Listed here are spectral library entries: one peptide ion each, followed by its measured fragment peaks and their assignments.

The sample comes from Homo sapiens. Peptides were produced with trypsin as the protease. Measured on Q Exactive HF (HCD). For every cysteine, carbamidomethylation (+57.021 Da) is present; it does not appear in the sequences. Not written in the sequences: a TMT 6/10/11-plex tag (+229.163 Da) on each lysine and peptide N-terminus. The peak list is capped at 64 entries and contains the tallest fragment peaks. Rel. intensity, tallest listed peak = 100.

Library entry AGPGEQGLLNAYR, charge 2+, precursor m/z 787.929
110.07|18 / 136.08|19 <imm Y> / 155.08|5 / 158.09|8 <y1-NH3+> / 173.15|9 / 175.12|21 <y1+>
176.16|6 / 176.17|4 / 185.13|11 / 186.15|9 / 188.16|9 / 188.17|5
229.17|5 / 230.17|100 <whole tag> / 230.18|25 / 273.21|24 <a1+> / 299.17|5 <int(QGL)> / 301.21|27 <b1+>
314.17|8 / 321.16|6 <y2-NH3+> / 331.22|5 / 343.25|6 / 345.20|7 / 352.25|9
358.23|13 <b2+> / 376.28|18 / 384.30|6 / 398.26|7 / 409.22|4 <y3+> / 413.72|7
414.29|7 / 444.30|5 / 485.33|4 / 503.30|6 / 505.32|7 / 506.24|4 <y4-NH3+>
512.30|6 <b4+> / 602.34|6 / 613.35|6 <a5+> / 616.39|12 / 618.40|6 / 626.37|9
641.35|11 <b5+> / 729.47|5 / 769.40|7 <b6+> / 806.45|7 <y7+> / 826.43|23 <b7+> / 898.50|8
911.51|9 <a8+> / 934.51|12 <y8+> / 939.51|13 <b8+> / 970.48|17 / 1166.64|6 <b10+> / 1216.60|9
1217.62|13 <y11+> / 1274.65|15 <y12+> / 1345.69|8 / 1351.71|4 / 1399.70|5 / 1402.71|6
1416.73|23 / 1417.73|25 / 1419.74|29 / 1420.74|32
Assignment confidence: confident, 99%

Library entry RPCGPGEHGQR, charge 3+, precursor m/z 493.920
110.07|100 <imm H> / 112.09|15 <imm R-NH3> / 115.09|19 / 116.02|11 / 116.07|9 / 120.08|10
155.08|13 <int(GP)> / 158.09|19 <y1-NH3+> / 175.12|83 <y1+> / 189.22|7 / 193.64|10 <b1++> / 195.09|14 <int(HG)>
208.24|70 / 208.25|21 / 230.10|8 / 230.17|30 <whole tag> / 247.15|9 / 247.20|11
249.10|9 / 249.13|22 <y4++> / 276.68|9 / 286.15|8 <y2-NH3+> / 296.67|10 / 299.67|8
303.18|8 <y2+> / 304.36|7 / 308.18|13 / 336.69|10 / 344.25|19 / 360.20|31 <y3+>
369.24|40 / 386.27|9 <b1+> / 390.65|7 / 390.69|7 <y7++> / 399.22|9 <b5++> / 413.68|7
413.73|8 / 427.73|13 <b6++> / 436.73|8 / 446.29|8 / 478.20|9 <int(PGEHG)> / 478.25|36
482.57|7 / 483.32|15 <b2+> / 484.24|7 / 492.25|67 <b7++> / 497.26|39 <y4+> / 543.19|7
552.28|7 / 574.63|7 / 626.33|14 <b3-NH3+> / 662.81|7 / 663.32|15 / 683.32|19 <y6+>
683.35|19 <b4-NH3+> / 780.37|14 <y7+> / 809.43|8 / 837.40|18 <y8+> / 955.50|11 <a7+> / 959.07|7
966.46|12 <b7-NH3+> / 983.49|18 <b7+> / 1094.48|10 <y10+> / 1311.92|7
Assignment confidence: confident, 99%

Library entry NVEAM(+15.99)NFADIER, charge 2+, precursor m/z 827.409
110.07|11 / 112.09|4 <imm R-NH3> / 116.07|5 / 120.08|17 <imm F> / 158.09|7 <y1-NH3+> / 173.15|9
175.12|50 <y1+> / 176.16|5 / 186.15|7 / 188.16|7 / 201.12|4 / 230.17|100 <whole tag>
230.18|12 / 243.13|5 / 269.12|7 / 273.21|4 / 287.13|6 <y2-NH3+> / 301.24|16
304.16|5 <y2+> / 316.22|13 <a1+> / 329.24|23 / 334.14|5 <int(FAD)> / 344.21|43 <b1+> / 372.19|5
376.28|15 / 379.20|5 / 415.29|20 <a2+> / 416.25|5 / 417.25|51 <y3+> / 442.32|8
443.28|18 <b2+> / 459.31|6 / 499.34|4 / 539.34|12 / 544.33|10 <a3+> / 572.32|33 <b3+>
615.37|4 <a4+> / 638.41|4 / 643.36|24 <b4+> / 658.32|7 / 725.44|4 / 726.40|11 <b5-CH4SO+>
743.41|9 / 750.38|4 <y6+> / 759.89|19 / 769.40|5 / 786.43|4 / 795.41|34 <p-CH4SO++>
840.44|18 <b6-CH4SO+> / 847.39|4 <y7-NH3+> / 864.42|8 <y7+> / 910.52|6 / 947.46|8 <y8-CH4SO+> / 987.51|6 <b7-CH4SO+>
1015.53|4 / 1018.50|13 <y9-CH4SO+> / 1147.54|9 <y10-CH4SO+> / 1173.57|16 <b9-CH4SO+> / 1246.61|8 <y11-CH4SO+> / 1360.65|5
1431.68|9 / 1432.69|12 / 1434.69|8 / 1435.69|17
Assignment confidence: confident, 99%